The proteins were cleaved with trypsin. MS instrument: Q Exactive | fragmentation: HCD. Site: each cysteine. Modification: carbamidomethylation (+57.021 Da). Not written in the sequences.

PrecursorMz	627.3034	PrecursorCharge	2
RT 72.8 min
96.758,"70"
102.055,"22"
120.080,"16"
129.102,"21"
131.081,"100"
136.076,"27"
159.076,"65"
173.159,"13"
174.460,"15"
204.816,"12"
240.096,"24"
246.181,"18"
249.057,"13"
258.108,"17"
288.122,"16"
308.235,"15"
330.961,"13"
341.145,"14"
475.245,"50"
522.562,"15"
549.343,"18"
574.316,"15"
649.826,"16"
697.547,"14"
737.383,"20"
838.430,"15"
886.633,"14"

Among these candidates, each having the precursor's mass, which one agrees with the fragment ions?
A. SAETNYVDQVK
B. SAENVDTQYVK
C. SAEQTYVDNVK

C, SAEQTYVDNVK.

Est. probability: 99%
Identified fragments: a(2) at 131.081 | b(2) at 159.076 | y(4) at 475.245 | imm Y at 136.076 | internal EQ-18 at 240.096 | imm E at 102.055 | y(1)-18 at 129.102 | y(6) at 737.383 | y(2) at 246.181 | internal EQ at 258.108 | b(3) at 288.122 | y(5) at 574.316 | y(7) at 838.430